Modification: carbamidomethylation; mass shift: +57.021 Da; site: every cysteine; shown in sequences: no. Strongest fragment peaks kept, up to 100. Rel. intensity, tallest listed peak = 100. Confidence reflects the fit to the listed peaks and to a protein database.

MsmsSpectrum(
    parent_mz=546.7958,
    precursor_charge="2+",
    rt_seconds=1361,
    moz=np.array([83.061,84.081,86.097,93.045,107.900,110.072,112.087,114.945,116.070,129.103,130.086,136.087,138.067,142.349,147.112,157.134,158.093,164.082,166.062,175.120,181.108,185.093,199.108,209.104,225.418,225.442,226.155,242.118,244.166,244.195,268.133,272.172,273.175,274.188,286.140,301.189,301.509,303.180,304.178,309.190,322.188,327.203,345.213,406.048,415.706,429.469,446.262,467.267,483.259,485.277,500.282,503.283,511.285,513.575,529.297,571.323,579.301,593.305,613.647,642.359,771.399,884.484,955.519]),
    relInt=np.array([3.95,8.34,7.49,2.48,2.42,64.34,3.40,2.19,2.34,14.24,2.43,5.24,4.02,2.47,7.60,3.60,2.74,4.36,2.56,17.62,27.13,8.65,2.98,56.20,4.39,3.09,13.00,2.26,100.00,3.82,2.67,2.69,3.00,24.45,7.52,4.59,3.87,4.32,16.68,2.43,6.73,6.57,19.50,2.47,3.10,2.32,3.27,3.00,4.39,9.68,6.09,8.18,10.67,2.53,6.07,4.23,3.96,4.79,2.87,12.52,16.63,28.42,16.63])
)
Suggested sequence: HAIEAAPEVR
Reliability: confident, 99%
PTMs: none | Elemental formula: C47H77N15O15 | Monoisotopic mass: 1091.5724 Da | Explained intensity: 50% | Cleavages seen: 8 of 9 | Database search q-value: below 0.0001
Fragment annotation:
175.12 → y1
274.19 → y2
500.28 → y4
571.32 → y5
642.36 → y6
771.40 → y7
884.48 → y8
955.52 → y9
209.10 → b2
322.19 → b3
593.31 → b6
158.09 → y1-17
483.26 → y4-17
304.18 → b3-18
181.11 → a2
86.10 → immonium L/I
110.07 → immonium H
112.09 → immonium R-17

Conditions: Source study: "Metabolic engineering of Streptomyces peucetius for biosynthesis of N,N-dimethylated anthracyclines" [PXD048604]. Organism of origin: Streptomyces peucetius subsp. caesius. Protease: trypsin. Which instrument and fragmentation? Q Exactive HF and HCD.